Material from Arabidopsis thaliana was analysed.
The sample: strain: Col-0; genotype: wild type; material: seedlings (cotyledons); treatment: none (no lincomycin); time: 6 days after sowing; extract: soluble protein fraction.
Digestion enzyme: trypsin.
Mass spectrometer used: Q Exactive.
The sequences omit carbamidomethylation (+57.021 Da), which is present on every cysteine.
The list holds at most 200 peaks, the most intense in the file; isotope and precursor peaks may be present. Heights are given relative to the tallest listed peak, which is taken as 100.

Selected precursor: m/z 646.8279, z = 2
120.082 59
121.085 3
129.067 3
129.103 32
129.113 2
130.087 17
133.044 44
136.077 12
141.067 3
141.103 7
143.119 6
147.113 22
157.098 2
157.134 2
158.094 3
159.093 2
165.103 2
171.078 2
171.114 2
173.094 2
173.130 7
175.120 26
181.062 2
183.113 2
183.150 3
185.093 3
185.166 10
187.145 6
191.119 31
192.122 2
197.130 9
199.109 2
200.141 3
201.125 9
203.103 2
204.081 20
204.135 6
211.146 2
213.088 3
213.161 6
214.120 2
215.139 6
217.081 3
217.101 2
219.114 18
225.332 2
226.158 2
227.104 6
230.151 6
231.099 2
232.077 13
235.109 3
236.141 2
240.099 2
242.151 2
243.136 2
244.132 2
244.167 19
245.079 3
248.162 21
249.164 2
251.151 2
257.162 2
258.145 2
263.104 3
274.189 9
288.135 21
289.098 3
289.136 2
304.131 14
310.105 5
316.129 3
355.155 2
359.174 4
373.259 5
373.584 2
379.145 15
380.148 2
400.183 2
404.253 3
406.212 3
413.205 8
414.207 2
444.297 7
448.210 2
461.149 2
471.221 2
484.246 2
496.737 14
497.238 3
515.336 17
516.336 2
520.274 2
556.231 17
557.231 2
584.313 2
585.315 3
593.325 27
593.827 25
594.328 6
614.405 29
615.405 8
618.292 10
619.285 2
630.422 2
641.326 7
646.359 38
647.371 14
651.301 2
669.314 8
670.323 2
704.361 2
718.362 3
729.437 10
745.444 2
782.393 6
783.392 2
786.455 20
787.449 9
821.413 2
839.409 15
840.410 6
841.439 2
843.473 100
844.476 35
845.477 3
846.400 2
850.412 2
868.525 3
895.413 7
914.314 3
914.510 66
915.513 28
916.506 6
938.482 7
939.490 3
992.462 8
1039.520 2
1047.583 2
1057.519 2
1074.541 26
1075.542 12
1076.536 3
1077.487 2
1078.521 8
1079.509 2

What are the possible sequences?
AFCAGGDVAAVVR
Match probability: 99%

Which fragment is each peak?
y1 = 175.120, y2 = 274.189, y3 = 373.259, y4 = 444.297, y5 = 515.336, y6 = 614.405, y7 = 729.437, y8 = 786.455, y9 = 843.473, y10 = 914.510, y11 = 1074.541, b2 = 219.114, b3 = 379.145, y1-NH3 = 158.094, y2-NH3 = 257.162, y11-NH3 = 1057.519, a2 = 191.119, internal-AG = 129.067, internal-VA-CO = 143.119, internal-VA = 171.114, internal-CA-CO = 204.081, internal-CA = 232.077, internal-VAA = 242.151, internal-CAG = 289.098, imm F = 120.082, imm R = 129.113, imm C(cam) = 133.044, imm F M+1 = 121.085, a2 M+1 = 192.122, b3 M+1 = 380.148, y5 M+1 = 516.336, y6 M+1 = 615.405, y9 M+1 = 844.476, y9 M+2 = 845.477, y10 M+1 = 915.513, y11 M+1 = 1075.542, y11 M+2 = 1076.536

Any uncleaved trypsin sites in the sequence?
None.

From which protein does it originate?
3-hydroxyisobutyryl-CoA hydrolase 1 (CHY1, Q9LKJ1), residues 65 to 77; number of other genes with the same peptide: 3.